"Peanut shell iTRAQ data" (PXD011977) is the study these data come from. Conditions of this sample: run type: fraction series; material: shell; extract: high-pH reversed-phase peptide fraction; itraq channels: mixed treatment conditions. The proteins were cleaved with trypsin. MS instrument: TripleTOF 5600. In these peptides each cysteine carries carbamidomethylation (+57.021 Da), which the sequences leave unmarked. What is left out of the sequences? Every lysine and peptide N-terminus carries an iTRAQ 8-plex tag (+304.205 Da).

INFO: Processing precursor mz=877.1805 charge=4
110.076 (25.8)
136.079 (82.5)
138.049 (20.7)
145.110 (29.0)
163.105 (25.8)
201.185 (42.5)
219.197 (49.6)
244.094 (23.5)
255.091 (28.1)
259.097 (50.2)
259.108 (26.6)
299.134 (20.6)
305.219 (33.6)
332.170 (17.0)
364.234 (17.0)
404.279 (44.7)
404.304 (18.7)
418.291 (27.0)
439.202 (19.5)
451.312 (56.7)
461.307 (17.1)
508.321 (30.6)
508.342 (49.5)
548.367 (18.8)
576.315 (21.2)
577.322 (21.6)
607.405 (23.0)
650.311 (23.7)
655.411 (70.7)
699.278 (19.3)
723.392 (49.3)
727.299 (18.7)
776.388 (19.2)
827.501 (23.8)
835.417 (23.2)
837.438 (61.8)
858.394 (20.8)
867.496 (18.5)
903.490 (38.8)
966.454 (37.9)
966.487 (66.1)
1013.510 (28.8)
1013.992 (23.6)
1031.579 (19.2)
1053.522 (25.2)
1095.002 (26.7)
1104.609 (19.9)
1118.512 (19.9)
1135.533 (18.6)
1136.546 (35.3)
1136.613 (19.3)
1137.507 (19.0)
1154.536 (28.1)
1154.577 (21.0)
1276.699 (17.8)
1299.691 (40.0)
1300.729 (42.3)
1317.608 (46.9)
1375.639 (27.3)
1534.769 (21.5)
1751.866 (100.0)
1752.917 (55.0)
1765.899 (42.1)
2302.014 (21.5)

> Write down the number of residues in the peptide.
Its length is 26 residues.

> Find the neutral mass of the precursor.
The calculation (m/z − 1.00728) × 4 returns 3504.693 Da.

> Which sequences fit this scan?
* VGDFNESTYYMEGNTGHPVFETAFGK (confident)

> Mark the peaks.
y1+ (451.312); y2+ (508.342); y3+ (655.411); y5+ (827.501); y14+ (1765.899); y16++ (1013.510); b1+ (404.279); b2+ (461.307); b4+ (723.392); b5+ (837.438); b6+ (966.487); b7+ (1053.522); b8+ (1154.577); b9+ (1317.608); b8-H2O+ (1136.546); b17-H2O++ (1095.002)

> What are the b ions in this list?
b1, b2, b4, b5, b6, b7, b8 and b9.

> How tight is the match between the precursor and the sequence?
Compared with the calculated m/z (877.1762), the error amounts to +4.9 ppm.

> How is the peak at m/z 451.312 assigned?
m/z 451.312 = y1+; the last residue (K), charge 1+.